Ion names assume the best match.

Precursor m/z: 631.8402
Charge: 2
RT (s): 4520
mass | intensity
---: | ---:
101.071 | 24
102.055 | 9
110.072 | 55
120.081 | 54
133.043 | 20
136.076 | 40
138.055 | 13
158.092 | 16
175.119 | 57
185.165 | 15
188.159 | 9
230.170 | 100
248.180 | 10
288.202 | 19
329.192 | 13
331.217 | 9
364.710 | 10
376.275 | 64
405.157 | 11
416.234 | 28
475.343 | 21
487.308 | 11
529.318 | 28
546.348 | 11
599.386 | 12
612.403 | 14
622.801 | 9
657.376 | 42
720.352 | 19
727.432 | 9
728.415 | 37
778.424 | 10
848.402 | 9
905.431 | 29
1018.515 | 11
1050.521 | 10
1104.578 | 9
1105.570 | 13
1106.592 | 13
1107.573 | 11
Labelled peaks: 175.119 (y1), 331.217 (b1), 487.308 (b3), 778.424 (b5), 158.092 (y1-17), 101.071 (immonium Q), 120.081 (immonium F), 136.076 (immonium Y), 230.170 (intact tag)
Rank 1: (tmt)-TVGYQYFR
Est. probability: 0.95
Mass error: +0.0 ppm
Bond coverage: 4 of 7
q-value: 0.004
Order not shown by the fragments: V2-G3, Y4-Q5, Y6-F7
Likely co-fragmented peptide: (tmt)-GELQAM(ox)LGQSSEELR/3 at m/z 631.66, with 288.202 (y2), 416.234 (b2), 529.318 (b3), 657.376 (b4), 720.352 (y6), 728.415 (b5), 905.431 (y8), 1018.515 (y9)

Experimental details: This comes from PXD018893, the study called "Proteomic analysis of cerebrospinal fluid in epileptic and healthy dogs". Origin (species): Canis lupus familiaris. Recorded for this sample: material: cerebrospinal fluid. The peptides come from proteins digested with trypsin. Spectra from Q Exactive Plus.